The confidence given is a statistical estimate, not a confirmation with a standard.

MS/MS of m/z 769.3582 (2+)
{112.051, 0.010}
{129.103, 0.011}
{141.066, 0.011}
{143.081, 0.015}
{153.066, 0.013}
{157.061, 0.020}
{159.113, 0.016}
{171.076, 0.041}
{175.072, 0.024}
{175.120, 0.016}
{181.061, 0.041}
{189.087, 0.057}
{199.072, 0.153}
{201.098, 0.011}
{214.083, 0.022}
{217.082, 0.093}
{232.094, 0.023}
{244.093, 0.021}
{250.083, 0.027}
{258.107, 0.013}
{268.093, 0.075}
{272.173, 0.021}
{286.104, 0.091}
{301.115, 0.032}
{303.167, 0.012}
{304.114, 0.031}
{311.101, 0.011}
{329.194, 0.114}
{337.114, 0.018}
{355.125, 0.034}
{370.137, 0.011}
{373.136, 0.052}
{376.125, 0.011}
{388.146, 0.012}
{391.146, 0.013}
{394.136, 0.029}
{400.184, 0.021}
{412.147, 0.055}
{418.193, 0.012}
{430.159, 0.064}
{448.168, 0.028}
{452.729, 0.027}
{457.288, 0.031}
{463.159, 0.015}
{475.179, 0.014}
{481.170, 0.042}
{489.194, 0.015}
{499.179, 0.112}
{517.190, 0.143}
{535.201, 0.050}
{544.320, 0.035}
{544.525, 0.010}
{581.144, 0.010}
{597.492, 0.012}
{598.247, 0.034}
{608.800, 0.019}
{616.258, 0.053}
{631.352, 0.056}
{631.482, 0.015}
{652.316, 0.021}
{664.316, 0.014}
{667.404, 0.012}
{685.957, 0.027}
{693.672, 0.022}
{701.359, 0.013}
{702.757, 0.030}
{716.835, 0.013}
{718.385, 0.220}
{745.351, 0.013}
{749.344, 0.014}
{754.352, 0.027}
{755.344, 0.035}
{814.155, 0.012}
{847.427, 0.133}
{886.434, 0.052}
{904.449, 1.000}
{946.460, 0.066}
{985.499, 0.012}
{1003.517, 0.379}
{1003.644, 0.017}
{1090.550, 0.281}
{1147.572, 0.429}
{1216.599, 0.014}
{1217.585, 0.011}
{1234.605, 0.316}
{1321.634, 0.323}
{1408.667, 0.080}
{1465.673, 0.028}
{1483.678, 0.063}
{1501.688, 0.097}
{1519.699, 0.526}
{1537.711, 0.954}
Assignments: 904.449 is y9; 1537.711 is prec; 1147.572 is y12; 1003.517 is y10; 1321.634 is y14; 1234.605 is y13; 1090.550 is y11; 718.385 is y7; 199.072 is b2-H2O; 517.190 is b6-H2O; 847.427 is y8; 329.194 is y3; 217.082 is b2; 286.104 is b3-H2O; 1408.667 is y15; 430.159 is b5-H2O; 189.087 is a2; 631.352 is y6; 616.258 is b7-H2O; 373.136 is b4-H2O; 886.434 is y9-H2O; 535.201 is b6; 544.320 is y5; 457.288 is y4; 304.114 is b3; 448.168 is b5; 452.729 is y9++; 175.072 is internal SS; 232.094 is internal SSG; 214.083 is internal SSG-H2O; 652.316 is y14-H2O++; 272.173 is y2; 157.061 is internal SS-H2O; 608.800 is y13-H2O++; 175.120 is y1; 1216.599 is y13-H2O; 391.146 is b4; 701.359 is y7-NH3; 303.167 is internal SSK; 985.499 is y10-H2O; 1217.585 is y13-NH3
Likeliest peptide: (ac)-SSSSGSVGESSSKGPR 90%
Chemical formula: C59H100N20O28 | Theoretical neutral mass: 1536.7016 Da | Precursor mass error: +0.2 ppm | Share of listed intensity explained: 75% | Protein match: Keratin, type I cytoskeletal 10 (KRT10, P13645) | Protein positions: 568-583

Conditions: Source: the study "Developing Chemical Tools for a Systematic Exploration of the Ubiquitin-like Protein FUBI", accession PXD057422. The sample is from Homo sapiens. Sample details: strain: HEK293T; material: cell lysate pulldown; extract: neutravidin affinity pulldown. Digestion was done with trypsin. Instrument of acquisition: Orbitrap Exploris 480. Fragment m/z values are singly charged equivalents where a charge could be assigned, and as recorded otherwise.